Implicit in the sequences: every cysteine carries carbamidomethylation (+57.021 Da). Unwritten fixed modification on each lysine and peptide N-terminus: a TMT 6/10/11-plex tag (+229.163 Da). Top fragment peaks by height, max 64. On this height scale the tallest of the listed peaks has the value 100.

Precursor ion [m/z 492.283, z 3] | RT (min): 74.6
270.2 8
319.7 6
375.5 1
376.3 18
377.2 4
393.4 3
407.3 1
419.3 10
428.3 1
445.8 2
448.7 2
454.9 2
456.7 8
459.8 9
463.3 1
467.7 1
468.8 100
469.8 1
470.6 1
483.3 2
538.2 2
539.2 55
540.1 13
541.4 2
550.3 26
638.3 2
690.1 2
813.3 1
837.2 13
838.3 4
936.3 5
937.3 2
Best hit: TFPDFVYK
P(correct): 98%
Lower-ranked matches: none in contention
Chemical formula: C67[13C]8H109N11[15N]2O17; Calculated mass: 1473.8273 Da; Intensity explained: 91%; Cleavages seen: 4 of 7
Labelled peaks:
468.8,b6++
539.2,y2+
550.3,b7++
376.3,y1+
837.2,b5+
540.1,y2+ isotope
419.3,b5++
459.8,b6-H2O++
270.2,y2++
319.7,y3++
936.3,b6+
838.3,b5+ isotope
377.2,y1+ isotope
393.4,y4++
690.1,b4+
638.3,y3+
937.3,b6+ isotope

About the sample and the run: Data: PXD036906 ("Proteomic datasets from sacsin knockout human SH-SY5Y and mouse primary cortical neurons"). The material is from Mus musculus. The study asks how loss of sacsin, the protein mutated in the inherited cerebellar ataxia ARSACS, causes cellular deficits. Sacsin knockout and wild type human SH-SY5Y cells and mouse primary cortical neurons were profiled by proteome, phosphoproteome, kinome and surfaceome analyses. The single run here is a TMT-multiplexed primary neuron proteome search result that combines both genotypes. Enzymatic digestion was performed using trypsin. Spectra were acquired by CID fragmentation. The fragment scans are low resolution (about ±0.5 m/z).